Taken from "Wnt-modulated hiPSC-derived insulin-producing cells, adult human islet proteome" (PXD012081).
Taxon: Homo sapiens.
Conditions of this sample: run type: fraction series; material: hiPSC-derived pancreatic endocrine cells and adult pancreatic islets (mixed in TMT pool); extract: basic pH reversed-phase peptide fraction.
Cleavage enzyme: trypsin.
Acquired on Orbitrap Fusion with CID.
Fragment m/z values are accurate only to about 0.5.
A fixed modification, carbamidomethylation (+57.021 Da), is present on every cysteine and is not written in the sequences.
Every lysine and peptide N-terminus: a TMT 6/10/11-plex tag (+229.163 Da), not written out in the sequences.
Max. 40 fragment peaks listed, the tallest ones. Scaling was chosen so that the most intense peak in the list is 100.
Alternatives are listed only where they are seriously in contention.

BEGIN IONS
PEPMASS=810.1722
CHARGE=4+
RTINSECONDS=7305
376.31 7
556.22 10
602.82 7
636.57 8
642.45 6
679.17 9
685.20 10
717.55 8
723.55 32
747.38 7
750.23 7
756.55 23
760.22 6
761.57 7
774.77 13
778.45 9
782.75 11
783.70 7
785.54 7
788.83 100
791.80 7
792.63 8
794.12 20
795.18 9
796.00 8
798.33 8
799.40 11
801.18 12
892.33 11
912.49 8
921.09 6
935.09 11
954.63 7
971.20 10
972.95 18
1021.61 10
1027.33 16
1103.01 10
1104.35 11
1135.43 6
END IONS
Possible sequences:
1. NLVHSGATKGEISATQDVM[Oxidation]MEEIFR, low, 45%
2. NLVHSGATKGEISATQDVMM[Oxidation]EEIFR, low, 45%
The site of the modification is ambiguous.
Protein match: Bleomycin hydrolase (BLMH, Q13867) | Taxon: Homo sapiens | Measured neutral mass: 3236.660 Da
Peak annotations, assuming the first:
y7 971.20
y19(3+) 801.18
b14(2+) 912.49
b16(2+) 1027.33
b16(3+) 685.20
b17(3+) 723.55
b18(3+) 756.55
b21(3+) 892.33
b23(3+) 972.95
b3 or b12(3+) 556.22